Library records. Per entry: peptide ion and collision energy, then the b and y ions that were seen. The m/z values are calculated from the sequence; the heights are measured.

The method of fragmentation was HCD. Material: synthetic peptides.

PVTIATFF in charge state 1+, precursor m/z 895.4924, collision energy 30
#1 197.13; 35 "b2"
#2 298.18; 100 "b3"
#3 313.15; 11 "y2"
#4 411.26; 36 "b4"
#5 482.30; 20 "b5"
#6 583.34; 10 "b6"

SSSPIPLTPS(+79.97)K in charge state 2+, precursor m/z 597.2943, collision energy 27
#1 147.11; 9 "y1"
#2 175.07; 9 "b2"
#3 262.10; 4 "b3"
#4 359.16; 13 "b4"
#5 361.68; 6 "y6++"
#6 411.16; 18 "y3"
#7 466.75; 14 "y8++"
#8 472.24; 18 "b5"
#9 510.26; 10 "y9++"
#10 512.21; 9 "y4"
#11 569.29; 4 "b6"
#12 722.35; 100 "y6"
#13 783.42; 4 "b8"
#14 932.49; 35 "y8"
#15 1019.52; 11 "y9"

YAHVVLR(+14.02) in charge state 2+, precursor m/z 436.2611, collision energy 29
#1 189.13; 9 "y1"
#2 235.11; 3 "b2"
#3 302.22; 5 "y2"
#4 319.21; 100 "y5++"
#5 354.73; 23 "y6++"
#6 372.17; 21 "b3"
#7 401.29; 36 "y3"
#8 471.24; 3 "b4"
#9 500.36; 55 "y4"
#10 570.30; 2 "b5"
#11 637.41; 22 "y5"
#12 708.45; 6 "y6"

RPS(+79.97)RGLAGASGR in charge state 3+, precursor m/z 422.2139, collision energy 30
#1 175.12; 21 "y1"
#2 232.14; 7 "y2"
#3 254.16; 58 "b2"
#4 259.64; 7 "y6++"
#5 317.64; 8 "b5++"
#6 319.17; 20 "y3"
#7 374.19; 15 "b6++"
#8 409.71; 5 "b7++"
#9 422.74; 23 "y9++"
#10 447.23; 100 "y5"
#11 518.27; 86 "y6"
#12 631.35; 15 "y7"
#13 688.37; 28 "y8"

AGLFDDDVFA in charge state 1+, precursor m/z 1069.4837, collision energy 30
#1 237.12; 17 "y2"
#2 242.15; 100 "b3"
#3 389.22; 23 "b4"
#4 504.25; 36 "b5"
#5 619.27; 53 "b6"
#6 734.30; 75 "b7"
#7 833.37; 31 "b8"

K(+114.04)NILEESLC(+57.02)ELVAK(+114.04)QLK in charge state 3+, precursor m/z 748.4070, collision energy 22
#1 147.11; 29 "y1"
#2 260.20; 8 "y2"
#3 351.22; 3 "y5++"
#4 357.19; 11 "b2"
#5 388.26; 23 "y3"
#6 400.75; 9 "y6++"
#7 457.30; 10 "y7++"
#8 464.74; 3 "b7++"
#9 470.27; 20 "b3"
#10 521.28; 4 "b8++"
#11 521.82; 3 "y8++"
#12 583.36; 14 "b4"
#13 601.30; 14 "b9++"
#14 601.83; 27 "y9++"
#15 630.39; 41 "y4"
#16 658.37; 7 "y10++"
#17 665.82; 47 "b10++"
#18 701.43; 100 "y5"
#19 701.89; 8 "y11++"
#20 712.40; 12 "b5"
#21 722.36; 59 "b11++"
#22 766.41; 10 "y12++"
#23 771.90; 33 "b12++"
#24 800.50; 79 "y6"
#25 807.41; 13 "b13++"
#26 830.93; 14 "y13++"
#27 841.44; 11 "b6"
#28 887.47; 25 "y14++"
#29 913.58; 24 "y7"
#30 928.47; 31 "b7"
#31 944.02; 18 "y15++"
#32 992.51; 16 "b15++"
#33 1001.04; 5 "y16++"
#34 1041.56; 22 "b8"
#35 1042.63; 24 "y8"
#36 1049.05; 35 "b16++"
#37 1202.66; 18 "y9"
#38 1330.63; 9 "b10"
#39 1443.71; 6 "b11"

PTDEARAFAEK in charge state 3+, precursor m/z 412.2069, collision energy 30
#1 147.11; 43 "y1"
#2 199.11; 10 "b2"
#3 276.16; 9 "y2"
#4 314.13; 4 "b3"
#5 335.66; 3 "b6++"
#6 347.19; 7 "y3"
#7 371.18; 5 "b7++"
#8 396.72; 18 "y7++"
#9 443.18; 3 "b4"
#10 444.71; 9 "b8++"
#11 461.24; 20 "y8++"
#12 480.23; 7 "b9++"
#13 494.26; 3 "y4"
#14 518.76; 35 "y9++"
#15 544.75; 4 "b10++"
#16 565.30; 4 "y5"
#17 569.28; 100 "y10++"
#18 721.40; 1 "y6"
#19 741.35; 2 "b7"
#20 792.44; 4 "y7"
#21 888.42; 2 "b8"
#22 921.48; 4 "y8"
#23 959.46; 4 "b9"
#24 1036.51; 2 "y9"

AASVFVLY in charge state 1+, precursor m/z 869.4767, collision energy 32
#1 143.08; 11 "b2"
#2 182.08; 8 "y1"
#3 230.11; 53 "b3"
#4 295.17; 63 "y2"
#5 329.18; 89 "b4"
#6 476.25; 100 "b5"
#7 541.30; 10 "y4"
#8 575.32; 35 "b6"

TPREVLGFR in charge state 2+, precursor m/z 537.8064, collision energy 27
#1 175.12; 100 "y1"
#2 355.21; 13 "b3"
#3 379.21; 13 "y3"
#4 438.76; 31 "y7++"
#5 484.25; 10 "b4"
#6 487.28; 47 "y8++"
#7 492.29; 16 "y4"
#8 591.36; 19 "y5"
#9 696.40; 24 "b6"
#10 720.40; 39 "y6"
#11 753.43; 21 "b7"
#12 900.49; 58 "b8"

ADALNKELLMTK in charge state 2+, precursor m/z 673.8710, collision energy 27
#1 147.11; 33 "y1"
#2 248.16; 44 "y2"
#3 258.11; 44 "b3"
#4 379.20; 22 "y3"
#5 545.32; 22 "y9++"
#6 580.84; 100 "y10++"
#7 638.35; 33 "y11++"
#8 734.41; 22 "y6"
#9 968.54; 22 "b9"
#10 976.55; 56 "y8"
#11 1099.58; 22 "b10"